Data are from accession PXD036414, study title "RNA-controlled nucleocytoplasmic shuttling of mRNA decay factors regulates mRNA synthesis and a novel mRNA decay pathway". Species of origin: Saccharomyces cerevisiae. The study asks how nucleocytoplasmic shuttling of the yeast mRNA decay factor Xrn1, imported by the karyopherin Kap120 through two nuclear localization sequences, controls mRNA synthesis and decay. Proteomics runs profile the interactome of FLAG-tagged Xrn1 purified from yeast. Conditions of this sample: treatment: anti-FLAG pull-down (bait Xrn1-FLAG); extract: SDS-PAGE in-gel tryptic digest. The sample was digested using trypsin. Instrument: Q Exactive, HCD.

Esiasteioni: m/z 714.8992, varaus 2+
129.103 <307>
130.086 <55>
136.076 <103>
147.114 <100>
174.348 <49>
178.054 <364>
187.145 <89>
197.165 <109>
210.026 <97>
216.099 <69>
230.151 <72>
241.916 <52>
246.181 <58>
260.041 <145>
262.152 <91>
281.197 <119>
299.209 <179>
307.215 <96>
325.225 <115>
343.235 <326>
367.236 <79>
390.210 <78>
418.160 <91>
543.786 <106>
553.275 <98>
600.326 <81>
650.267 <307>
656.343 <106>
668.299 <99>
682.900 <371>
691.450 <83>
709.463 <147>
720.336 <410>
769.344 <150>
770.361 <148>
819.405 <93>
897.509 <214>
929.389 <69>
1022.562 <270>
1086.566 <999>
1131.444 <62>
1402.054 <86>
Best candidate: KTIPGLVPGM[+15.9949]SANK, probability 90%
Elemental formula: C62H109N17O19S
Monoisotopic mass: 1427.7806 Da
Share of listed intensity explained: 55%
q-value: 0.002
Source protein: Eukaryotic translation initiation factor 2A (YGR054W, P53235)
Protein's organism: Saccharomyces cerevisiae
Precursor neutral mass: 1427.784 Da
Order not fixed by the main ion series: K1-T2, P4-L6, P8-N13
Interpreted peaks: y1-H2O 129.103, y1-NH3 130.086, y1 147.114, b2 230.151, b3-H2O 325.225, b3 343.235, int. PGLV 367.236, y11(2+) 543.786, y12(2+) 600.326, y7-CH4SO 656.343, precursor-CH4SO(2+) 682.900, b7-H2O 691.450, b7 709.463, y7 720.336, y8 819.405, y11-CH4SO 1022.562, y11 1086.566